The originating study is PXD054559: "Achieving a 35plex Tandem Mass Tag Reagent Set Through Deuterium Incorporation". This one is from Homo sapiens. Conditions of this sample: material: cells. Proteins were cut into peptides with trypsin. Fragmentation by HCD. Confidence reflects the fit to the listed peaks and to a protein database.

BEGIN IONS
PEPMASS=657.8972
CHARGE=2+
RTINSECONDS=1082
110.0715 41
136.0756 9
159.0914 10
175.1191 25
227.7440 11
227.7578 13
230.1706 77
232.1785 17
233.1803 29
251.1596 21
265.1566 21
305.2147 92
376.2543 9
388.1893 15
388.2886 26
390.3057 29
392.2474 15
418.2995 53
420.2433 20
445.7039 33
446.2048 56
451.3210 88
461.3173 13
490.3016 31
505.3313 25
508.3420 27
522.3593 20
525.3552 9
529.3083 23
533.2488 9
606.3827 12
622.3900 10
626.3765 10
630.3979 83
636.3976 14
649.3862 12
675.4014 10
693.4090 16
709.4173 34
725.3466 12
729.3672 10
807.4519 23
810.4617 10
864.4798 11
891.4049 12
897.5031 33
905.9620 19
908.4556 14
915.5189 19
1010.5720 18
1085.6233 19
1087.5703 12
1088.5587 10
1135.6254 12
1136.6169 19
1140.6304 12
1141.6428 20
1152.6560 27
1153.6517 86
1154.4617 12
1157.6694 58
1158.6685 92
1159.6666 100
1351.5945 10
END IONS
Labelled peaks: y1 = 451.3210, y2 = 508.3420, y3 = 622.3900, y4 = 709.4173, y5 = 810.4617, y6 = 897.5031, b1 = 418.2995, b2 = 505.3313, b3 = 606.3827, b4 = 693.4090, b5 = 807.4519, b6 = 864.4798, b4-18 = 675.4014, a1 = 390.3057, precursor-17(2+) = 649.3862, tag ion = 305.2147
Putative peptide: [TMTpro]-ISTSNGK[TMTpro], 90%; else [TMTpro]-LSTSNGK[TMTpro], 5%
These differ only by I and L, which have the same mass.
Mods: a TMTpro tag on the N-terminus and a TMTpro tag on K7
Residues whose order the peaks leave open: none